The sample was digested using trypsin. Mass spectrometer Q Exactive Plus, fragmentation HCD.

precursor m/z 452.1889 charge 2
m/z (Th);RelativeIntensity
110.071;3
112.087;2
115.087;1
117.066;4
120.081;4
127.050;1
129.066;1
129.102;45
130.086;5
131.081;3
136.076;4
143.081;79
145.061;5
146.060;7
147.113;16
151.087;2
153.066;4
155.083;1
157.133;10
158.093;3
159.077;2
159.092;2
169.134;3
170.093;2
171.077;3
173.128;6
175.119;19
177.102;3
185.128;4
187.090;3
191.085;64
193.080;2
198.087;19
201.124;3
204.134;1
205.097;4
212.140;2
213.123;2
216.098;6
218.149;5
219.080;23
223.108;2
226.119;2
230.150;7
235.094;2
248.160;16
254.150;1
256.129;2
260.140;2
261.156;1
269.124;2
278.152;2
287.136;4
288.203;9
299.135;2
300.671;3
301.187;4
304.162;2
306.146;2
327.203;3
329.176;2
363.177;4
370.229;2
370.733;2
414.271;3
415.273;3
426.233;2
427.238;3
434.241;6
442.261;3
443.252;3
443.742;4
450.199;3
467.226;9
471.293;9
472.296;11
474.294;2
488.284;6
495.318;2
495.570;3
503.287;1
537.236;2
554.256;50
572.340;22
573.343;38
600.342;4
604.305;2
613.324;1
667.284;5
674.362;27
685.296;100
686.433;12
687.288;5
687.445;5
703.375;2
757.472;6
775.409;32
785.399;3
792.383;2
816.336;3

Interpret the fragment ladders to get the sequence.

The precursor m/z of 452.1889 at charge 2+ translates to a neutral mass of 902.363 Da.

y series, reading in from the C-terminus, initial value water plus a proton (19.018):
y1 175.119: +156.101 = R
y2 304.162: +129.043 = E
y3 467.226: +163.064 = Y
y4 554.256: +87.030 = S
y5 685.296: +131.040 = M
y6 816.336: +131.040 = M
Interval from the last y ion to the full peptide (MH+): 87.03 = S

The match is the peptide SMMSYER. Its calculated mass is 902.363 Da.

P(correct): 99%
Fragment annotation: y5 at 685.296, a2 at 191.085, y4 at 554.256, b2 at 219.080, y1 at 175.119, y3 at 467.226, y5-H2O at 667.284, immonium Y at 136.076, y2-NH3 at 287.136, y6 at 816.336, y1-NH3 at 158.093, y3-NH3 at 450.199, y4-NH3 at 537.236, y2 at 304.162, immonium R-NH3 at 112.087